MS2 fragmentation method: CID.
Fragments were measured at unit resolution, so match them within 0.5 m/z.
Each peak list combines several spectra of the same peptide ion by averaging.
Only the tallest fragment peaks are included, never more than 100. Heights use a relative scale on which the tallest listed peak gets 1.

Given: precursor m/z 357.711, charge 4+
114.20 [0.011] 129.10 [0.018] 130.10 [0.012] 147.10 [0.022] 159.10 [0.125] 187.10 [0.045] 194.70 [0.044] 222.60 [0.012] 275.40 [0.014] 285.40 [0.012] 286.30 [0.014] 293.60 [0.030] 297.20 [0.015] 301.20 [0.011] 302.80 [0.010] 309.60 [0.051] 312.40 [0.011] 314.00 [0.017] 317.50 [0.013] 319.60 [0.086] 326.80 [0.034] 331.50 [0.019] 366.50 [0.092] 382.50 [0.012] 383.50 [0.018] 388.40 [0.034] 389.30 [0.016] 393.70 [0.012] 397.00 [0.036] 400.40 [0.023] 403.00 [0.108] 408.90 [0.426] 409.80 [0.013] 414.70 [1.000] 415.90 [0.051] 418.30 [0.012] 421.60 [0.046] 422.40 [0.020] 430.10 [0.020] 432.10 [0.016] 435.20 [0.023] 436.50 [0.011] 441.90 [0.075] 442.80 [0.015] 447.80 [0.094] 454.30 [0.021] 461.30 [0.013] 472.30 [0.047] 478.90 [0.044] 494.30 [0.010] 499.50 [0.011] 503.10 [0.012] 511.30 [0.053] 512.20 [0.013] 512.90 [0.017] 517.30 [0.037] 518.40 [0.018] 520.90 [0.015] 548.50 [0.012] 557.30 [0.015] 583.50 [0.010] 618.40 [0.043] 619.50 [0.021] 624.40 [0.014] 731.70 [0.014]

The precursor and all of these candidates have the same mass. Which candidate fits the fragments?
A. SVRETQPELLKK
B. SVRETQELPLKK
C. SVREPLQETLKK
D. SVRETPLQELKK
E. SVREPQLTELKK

E, sequence SVREPQLTELKK.

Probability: 99%
Ion assignments: 147.10 = y1, 388.40 = y3, 194.70 = y3^2+, 517.30 = y4, 618.40 = y5, 366.50 = y6^2+, 478.90 = y8^2+, 319.60 = y8^3+, 414.70 = y10^3+, 187.10 = b2, 472.30 = b4, 454.30 = b4-H2O, 159.10 = a2, 619.50 = y5 isotope